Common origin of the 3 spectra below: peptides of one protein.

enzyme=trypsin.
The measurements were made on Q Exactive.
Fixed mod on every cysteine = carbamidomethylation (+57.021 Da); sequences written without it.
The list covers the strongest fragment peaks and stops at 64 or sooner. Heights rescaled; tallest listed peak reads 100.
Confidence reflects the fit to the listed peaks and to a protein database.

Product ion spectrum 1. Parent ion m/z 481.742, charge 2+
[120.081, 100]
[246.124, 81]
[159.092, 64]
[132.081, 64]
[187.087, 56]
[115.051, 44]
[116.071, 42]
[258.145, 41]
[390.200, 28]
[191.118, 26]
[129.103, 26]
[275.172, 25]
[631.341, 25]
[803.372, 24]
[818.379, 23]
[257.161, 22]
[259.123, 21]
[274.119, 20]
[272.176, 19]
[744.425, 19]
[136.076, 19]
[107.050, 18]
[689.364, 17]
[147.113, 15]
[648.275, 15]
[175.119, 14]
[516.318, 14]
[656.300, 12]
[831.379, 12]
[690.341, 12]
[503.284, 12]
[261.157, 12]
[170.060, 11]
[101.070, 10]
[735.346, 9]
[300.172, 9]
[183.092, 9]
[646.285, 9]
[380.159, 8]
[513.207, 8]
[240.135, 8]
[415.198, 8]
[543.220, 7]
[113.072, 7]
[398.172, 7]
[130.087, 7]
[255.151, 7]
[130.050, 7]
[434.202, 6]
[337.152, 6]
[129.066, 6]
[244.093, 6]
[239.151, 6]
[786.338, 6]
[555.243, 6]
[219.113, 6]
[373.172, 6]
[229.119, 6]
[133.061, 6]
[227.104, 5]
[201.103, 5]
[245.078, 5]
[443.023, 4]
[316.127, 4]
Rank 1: SWWLDQK
Confidence: 99%
Labelled peaks:
101.070 → immonium Q
129.103 → y1-H2O
130.087 → y1-NH3
147.113 → y1
159.092 → immonium W
246.124 → a2
257.161 → y2-H2O
258.145 → y2-NH3
274.119 → b2
275.172 → y2
373.172 → y3-NH3
390.200 → y3
415.198 → int(WLD)
503.284 → y4
689.364 → y5

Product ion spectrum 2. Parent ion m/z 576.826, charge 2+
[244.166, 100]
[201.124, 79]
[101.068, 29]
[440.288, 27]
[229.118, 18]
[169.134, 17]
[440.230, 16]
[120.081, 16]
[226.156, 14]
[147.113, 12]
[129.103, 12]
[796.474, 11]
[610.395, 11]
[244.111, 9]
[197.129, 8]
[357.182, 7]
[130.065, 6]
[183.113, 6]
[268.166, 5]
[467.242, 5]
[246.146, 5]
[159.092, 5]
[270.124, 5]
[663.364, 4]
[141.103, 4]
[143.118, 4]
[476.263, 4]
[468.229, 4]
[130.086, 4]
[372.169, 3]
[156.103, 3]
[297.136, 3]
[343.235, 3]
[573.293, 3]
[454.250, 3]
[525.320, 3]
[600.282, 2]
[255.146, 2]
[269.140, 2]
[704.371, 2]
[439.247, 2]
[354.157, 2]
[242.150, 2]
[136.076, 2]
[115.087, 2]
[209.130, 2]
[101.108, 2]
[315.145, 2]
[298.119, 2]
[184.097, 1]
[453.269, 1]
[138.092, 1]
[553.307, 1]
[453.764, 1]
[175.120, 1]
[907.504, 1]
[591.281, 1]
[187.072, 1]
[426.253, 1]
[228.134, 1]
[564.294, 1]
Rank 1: DLQWGIPVPK
Confidence: 99%
Labelled peaks:
101.108 → immonium K
129.103 → y1-H2O
130.086 → y1-NH3
147.113 → y1
159.092 → immonium W
169.134 → int(PV-CO)
197.129 → int(PV)
201.124 → a2
226.156 → y2-H2O
229.118 → b2
242.150 → int(LQ)
244.111 → int(WG)
244.166 → y2
268.166 → int(GIP)
315.145 → int(QW)
343.235 → y3
357.182 → b3
372.169 → int(QWG)
440.288 → y4
454.250 → int(WGIP)
600.282 → b5
610.395 → y6
796.474 → y7
907.504 → y8-NH3

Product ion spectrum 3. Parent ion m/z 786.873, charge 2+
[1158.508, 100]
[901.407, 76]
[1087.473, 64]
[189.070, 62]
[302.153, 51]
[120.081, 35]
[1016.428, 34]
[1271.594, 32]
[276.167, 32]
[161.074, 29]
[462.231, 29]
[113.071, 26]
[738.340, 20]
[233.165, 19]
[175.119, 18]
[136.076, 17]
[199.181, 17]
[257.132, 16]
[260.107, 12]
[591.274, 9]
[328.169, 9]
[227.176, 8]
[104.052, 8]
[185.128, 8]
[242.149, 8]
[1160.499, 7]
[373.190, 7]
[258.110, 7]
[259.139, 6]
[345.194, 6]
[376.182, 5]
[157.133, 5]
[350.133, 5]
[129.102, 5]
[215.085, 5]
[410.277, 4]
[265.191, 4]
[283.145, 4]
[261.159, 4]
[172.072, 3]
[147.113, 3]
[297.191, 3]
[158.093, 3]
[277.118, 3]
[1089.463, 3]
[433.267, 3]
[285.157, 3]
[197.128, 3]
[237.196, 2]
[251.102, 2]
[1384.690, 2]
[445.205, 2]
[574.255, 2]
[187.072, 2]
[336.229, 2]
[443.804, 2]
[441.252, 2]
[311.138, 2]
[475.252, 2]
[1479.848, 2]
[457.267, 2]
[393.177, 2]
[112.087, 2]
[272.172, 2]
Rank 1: GMLLAADYFEGETR
Confidence: 99%
Labelled peaks:
104.052 → immonium M
112.087 → immonium R-NH3
120.081 → immonium F
136.076 → immonium Y
157.133 → int(LA-CO)
158.093 → y1-NH3
161.074 → a2
175.119 → y1
185.128 → int(LA)
187.072 → int(AD)
189.070 → b2
199.181 → int(LL-CO)
227.176 → int(LL)
258.110 → int(AAD)
259.139 → y2-NH3
276.167 → y2
277.118 → int(FE)
283.145 → int(YF-CO)
302.153 → b3
311.138 → int(YF)
350.133 → int(ADY)
445.205 → y4-NH3
462.231 → y4
591.274 → y5
738.340 → y6
901.407 → y7
1016.428 → y8
1087.473 → y9
1158.508 → y10
1271.594 → y11

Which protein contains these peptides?
Methionine--tRNA ligase (metG, A0A0B7GWC0, Treponema phagedenis).

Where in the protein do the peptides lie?
DLQWGIPVPK (235-244), SWWLDQK (279-285), GMLLAADYFEGETR (678-691).

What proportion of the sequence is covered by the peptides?
They account for 31 of the protein's 774 residues (4%).